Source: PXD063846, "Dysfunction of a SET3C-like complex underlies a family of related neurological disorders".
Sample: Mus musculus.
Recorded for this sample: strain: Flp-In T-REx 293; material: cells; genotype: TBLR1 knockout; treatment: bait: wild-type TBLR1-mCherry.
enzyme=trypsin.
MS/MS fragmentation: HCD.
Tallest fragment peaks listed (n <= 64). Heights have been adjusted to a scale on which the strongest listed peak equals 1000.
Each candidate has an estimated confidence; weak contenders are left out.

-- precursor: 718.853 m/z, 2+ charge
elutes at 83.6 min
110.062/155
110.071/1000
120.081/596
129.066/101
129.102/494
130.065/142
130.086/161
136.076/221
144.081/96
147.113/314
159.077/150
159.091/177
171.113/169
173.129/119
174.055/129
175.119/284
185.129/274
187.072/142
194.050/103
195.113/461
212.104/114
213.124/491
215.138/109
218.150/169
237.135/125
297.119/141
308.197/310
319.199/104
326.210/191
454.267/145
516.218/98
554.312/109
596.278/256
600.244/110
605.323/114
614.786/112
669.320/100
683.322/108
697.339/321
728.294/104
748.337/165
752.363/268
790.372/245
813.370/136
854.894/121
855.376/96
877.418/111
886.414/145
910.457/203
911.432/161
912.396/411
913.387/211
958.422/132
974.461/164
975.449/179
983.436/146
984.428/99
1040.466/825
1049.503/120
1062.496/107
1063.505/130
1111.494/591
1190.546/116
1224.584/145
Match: [Delta:H(2)C(2)]-VSLAGAC[Carbamidomethyl]GVGGYGSR
Conf.: likely, 80%
Next best: something else - long shot, 20%
Fragment assignments: 175.119 [y1], 596.278 [y6], 752.363 [y8], 912.396 [y9], 983.436 [y10], 1040.466 [y11], 1111.494 [y12], 1224.584 [y13], 213.124 [b2], 326.210 [b3], 454.267 [b5], 195.113 [b2-H2O], 308.197 [b3-H2O], 185.129 [a2], 136.076 [Y immonium]